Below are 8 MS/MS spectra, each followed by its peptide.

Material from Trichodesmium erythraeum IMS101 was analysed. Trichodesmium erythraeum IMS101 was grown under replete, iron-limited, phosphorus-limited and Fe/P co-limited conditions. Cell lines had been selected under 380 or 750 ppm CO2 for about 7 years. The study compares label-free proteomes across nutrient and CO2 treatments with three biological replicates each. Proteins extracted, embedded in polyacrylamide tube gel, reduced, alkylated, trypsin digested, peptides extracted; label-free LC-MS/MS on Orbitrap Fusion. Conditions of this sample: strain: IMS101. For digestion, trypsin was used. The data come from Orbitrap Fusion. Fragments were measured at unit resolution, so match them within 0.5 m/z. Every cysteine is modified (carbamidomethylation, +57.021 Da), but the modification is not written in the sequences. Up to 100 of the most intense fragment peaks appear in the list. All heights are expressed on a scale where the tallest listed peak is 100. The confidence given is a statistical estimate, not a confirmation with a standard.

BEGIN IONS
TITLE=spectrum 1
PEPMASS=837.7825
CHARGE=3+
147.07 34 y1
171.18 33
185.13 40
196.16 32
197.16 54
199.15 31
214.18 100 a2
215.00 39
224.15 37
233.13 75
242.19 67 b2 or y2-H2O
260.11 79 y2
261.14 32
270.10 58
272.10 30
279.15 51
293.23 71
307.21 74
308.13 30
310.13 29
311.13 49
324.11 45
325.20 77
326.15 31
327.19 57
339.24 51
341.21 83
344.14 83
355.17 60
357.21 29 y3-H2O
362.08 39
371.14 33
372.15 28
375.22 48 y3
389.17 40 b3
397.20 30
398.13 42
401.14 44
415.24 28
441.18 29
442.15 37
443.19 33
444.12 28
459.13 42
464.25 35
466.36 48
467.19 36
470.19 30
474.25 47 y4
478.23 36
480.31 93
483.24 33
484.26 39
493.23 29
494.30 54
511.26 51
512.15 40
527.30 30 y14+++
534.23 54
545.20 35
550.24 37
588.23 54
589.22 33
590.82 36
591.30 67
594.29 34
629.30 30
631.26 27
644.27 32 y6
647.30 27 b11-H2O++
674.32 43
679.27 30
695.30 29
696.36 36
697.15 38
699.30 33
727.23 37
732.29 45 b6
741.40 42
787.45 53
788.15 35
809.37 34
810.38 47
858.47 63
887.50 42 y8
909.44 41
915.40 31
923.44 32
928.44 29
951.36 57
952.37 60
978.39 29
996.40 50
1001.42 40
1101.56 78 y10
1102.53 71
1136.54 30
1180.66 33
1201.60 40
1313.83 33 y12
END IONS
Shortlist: {"QLFITEAEEHLVTLENGLVDLK": "99%"}
Calculated mass: 2510.3268 Da

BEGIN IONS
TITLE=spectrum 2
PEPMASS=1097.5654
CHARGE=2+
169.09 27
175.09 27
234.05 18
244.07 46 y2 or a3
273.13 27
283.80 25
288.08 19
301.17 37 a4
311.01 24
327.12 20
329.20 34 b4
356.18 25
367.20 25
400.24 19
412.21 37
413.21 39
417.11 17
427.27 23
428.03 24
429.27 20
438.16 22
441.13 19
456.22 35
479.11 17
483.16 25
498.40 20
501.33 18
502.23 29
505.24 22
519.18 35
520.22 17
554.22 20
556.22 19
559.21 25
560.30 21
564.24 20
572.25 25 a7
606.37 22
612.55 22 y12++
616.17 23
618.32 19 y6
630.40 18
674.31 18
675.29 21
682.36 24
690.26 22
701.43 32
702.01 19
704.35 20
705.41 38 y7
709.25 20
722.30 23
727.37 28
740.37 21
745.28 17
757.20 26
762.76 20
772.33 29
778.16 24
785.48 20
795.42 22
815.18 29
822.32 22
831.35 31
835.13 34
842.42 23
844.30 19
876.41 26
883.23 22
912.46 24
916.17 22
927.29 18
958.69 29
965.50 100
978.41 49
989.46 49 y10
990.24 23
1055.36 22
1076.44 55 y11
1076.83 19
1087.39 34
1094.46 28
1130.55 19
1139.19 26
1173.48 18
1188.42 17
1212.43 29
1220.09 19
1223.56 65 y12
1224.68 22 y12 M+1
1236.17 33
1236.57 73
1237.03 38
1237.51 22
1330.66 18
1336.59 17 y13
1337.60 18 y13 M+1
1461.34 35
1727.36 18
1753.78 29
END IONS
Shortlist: {"LSAGLTGEEIFSGQVSSSSLPK": "90%"}
Calculated mass: 2193.1165 Da

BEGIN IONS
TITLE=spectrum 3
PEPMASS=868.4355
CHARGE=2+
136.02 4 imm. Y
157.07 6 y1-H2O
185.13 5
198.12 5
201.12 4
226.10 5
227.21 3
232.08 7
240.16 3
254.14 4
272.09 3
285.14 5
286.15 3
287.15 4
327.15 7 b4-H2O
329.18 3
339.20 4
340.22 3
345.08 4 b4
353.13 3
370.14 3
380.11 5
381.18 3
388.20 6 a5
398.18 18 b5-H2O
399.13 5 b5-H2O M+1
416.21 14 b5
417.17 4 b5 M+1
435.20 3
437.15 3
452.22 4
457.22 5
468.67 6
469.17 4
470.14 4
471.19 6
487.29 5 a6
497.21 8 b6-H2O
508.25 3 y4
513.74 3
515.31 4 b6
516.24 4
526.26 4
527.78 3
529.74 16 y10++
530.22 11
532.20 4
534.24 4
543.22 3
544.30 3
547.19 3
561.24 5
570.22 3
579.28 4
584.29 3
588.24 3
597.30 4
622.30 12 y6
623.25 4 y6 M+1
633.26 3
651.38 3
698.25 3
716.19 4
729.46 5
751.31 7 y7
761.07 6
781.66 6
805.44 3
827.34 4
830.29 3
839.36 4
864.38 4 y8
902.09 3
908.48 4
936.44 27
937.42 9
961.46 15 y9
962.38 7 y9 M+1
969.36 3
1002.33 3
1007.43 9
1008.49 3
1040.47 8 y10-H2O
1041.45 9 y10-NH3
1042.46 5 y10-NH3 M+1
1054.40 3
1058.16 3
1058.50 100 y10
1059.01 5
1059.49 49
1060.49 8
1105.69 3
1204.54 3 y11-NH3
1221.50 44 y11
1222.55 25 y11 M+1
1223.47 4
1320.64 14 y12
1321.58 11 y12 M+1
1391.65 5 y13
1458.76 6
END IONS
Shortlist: {"SGSLAVYPPLEGGFEGR": "99%"}
Calculated mass: 1734.8577 Da

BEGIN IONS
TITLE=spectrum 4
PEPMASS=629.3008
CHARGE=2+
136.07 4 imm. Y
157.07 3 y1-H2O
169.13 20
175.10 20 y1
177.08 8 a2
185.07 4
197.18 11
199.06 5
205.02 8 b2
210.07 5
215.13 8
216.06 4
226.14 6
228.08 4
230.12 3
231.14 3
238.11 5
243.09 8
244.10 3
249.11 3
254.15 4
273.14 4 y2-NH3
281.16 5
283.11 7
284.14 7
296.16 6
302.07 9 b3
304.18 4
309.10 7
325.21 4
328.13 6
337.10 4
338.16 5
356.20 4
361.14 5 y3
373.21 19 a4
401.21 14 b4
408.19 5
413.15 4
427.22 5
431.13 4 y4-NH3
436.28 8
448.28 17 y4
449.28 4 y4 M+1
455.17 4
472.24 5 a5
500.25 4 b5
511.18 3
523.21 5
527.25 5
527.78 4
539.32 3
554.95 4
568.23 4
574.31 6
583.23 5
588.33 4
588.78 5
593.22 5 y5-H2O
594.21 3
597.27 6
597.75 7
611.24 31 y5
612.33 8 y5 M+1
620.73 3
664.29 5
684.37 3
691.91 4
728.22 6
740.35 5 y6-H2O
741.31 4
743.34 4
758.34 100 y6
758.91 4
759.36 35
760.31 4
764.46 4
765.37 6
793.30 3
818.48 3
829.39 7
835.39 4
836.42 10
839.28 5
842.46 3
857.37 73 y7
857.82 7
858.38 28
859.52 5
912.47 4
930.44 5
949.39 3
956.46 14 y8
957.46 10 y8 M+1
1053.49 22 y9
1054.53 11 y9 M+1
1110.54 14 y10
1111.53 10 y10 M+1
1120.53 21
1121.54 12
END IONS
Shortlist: {"M(ox)GPVVFYSADR": "99%"}
Calculated mass: 1256.5860 Da

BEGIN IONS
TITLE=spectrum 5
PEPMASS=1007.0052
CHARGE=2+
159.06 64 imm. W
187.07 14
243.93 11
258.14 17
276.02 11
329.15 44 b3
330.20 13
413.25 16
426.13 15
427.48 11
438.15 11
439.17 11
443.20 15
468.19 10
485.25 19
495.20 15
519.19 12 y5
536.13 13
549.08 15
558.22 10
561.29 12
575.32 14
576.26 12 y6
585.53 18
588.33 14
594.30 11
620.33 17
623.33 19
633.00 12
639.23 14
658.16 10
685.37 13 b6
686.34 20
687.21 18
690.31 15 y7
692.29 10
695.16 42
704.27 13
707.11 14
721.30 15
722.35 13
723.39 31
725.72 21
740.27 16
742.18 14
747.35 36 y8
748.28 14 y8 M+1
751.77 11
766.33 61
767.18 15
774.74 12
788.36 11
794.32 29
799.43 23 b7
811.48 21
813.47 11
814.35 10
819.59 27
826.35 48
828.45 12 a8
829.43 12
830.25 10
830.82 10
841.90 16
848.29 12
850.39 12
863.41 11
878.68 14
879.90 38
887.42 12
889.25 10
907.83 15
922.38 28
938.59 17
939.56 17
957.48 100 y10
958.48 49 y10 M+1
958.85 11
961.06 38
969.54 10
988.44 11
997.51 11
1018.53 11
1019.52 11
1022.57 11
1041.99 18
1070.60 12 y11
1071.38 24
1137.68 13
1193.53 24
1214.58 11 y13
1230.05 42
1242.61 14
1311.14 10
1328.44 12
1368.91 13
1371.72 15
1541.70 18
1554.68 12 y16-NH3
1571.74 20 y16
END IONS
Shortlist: {"AAWINENGSLPIGNGTAEAK": "95%"}
Calculated mass: 2011.9963 Da

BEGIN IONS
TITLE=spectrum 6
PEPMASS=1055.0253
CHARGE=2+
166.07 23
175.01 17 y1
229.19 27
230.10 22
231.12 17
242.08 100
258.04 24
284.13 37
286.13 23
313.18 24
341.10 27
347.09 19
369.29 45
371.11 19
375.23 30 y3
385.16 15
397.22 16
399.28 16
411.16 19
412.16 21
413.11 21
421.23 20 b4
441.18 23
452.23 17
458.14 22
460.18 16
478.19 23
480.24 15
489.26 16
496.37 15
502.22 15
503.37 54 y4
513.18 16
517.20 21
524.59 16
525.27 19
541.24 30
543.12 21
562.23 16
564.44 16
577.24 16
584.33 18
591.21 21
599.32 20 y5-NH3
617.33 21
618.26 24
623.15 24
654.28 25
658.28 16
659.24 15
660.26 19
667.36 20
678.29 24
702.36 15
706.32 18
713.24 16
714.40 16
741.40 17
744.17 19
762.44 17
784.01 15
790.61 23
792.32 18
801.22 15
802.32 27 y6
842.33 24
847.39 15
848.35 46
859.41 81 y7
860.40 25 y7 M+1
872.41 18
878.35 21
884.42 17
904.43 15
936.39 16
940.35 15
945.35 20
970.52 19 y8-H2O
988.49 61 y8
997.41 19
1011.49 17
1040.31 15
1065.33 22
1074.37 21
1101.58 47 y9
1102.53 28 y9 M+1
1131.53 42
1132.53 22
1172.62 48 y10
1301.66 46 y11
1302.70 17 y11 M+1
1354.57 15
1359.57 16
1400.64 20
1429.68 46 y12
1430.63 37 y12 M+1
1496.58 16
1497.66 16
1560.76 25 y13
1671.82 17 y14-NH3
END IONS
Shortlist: {"ATFTQMQEALEGWLQLSR": "99%"}
Calculated mass: 2108.0361 Da

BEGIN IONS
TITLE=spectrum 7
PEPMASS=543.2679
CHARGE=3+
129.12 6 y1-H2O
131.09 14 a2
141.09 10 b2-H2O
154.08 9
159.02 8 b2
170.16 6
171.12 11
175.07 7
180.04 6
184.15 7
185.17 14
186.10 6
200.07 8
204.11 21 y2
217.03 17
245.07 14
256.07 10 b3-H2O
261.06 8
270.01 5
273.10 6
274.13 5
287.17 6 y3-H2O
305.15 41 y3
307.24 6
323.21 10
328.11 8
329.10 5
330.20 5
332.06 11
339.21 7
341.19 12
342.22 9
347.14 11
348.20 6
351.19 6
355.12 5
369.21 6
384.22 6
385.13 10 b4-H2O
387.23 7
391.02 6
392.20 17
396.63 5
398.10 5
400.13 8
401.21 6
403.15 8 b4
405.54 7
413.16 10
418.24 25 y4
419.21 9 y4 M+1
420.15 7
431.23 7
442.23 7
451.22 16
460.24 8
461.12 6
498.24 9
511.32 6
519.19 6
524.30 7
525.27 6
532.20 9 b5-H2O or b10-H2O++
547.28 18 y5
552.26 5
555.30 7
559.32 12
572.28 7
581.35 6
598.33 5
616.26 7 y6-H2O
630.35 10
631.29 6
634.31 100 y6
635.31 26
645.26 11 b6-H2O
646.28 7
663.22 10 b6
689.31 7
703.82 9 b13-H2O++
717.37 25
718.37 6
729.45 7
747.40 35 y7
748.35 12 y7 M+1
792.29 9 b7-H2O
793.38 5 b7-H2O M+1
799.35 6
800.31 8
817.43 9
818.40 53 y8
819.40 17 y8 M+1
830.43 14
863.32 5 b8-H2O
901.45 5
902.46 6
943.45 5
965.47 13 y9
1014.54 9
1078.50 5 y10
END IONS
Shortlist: {"GTDEFLM(ox)ALSELTGK": "99%"}
Calculated mass: 1626.7811 Da

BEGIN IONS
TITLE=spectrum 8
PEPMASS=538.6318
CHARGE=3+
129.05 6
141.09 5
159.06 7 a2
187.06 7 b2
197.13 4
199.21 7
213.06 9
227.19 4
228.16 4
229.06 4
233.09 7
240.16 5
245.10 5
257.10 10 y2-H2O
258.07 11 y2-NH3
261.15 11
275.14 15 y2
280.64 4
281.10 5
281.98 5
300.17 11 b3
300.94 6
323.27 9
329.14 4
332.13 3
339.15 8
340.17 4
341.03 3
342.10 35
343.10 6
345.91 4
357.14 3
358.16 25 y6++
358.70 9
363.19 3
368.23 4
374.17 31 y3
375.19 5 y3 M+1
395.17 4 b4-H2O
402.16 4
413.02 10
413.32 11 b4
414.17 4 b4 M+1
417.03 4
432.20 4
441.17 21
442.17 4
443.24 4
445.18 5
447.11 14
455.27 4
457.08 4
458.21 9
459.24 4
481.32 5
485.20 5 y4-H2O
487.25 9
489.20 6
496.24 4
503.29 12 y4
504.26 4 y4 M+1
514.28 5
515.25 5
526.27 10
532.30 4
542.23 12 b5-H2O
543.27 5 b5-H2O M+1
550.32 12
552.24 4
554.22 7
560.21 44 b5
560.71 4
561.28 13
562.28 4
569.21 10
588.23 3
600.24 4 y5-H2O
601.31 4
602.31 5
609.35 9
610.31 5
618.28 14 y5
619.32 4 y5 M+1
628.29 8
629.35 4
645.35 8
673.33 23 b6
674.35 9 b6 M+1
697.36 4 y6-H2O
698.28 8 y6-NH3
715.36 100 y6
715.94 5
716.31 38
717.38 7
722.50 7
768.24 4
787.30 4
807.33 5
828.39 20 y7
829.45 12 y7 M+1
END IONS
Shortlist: {"ADLIM(ox)ILLPDEVQK": "99%"}
Calculated mass: 1612.8746 Da